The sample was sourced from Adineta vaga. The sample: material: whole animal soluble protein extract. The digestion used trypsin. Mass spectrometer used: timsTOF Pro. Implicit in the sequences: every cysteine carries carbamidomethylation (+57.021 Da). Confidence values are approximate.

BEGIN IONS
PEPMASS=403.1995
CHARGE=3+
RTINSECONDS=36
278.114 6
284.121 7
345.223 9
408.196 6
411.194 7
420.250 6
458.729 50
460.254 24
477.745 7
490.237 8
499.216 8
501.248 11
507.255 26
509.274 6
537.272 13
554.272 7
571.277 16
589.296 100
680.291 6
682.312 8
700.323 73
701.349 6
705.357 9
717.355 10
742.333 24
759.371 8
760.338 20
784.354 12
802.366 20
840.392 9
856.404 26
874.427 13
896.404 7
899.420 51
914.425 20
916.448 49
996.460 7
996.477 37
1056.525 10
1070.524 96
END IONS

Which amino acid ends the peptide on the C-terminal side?
The residue is arginine (R).

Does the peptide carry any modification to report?
No, there is none to report.

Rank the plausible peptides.
HGPPTEEERR (very high)

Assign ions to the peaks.
ion	m/z
y7++	458.729
y3	460.254
b5	490.237
y8++	507.255
y4	589.296
int(PTEEER)	742.333
y6-NH3	802.366
y7-NH3	899.420
y7	916.448
y8-NH3	996.477
y9	1070.524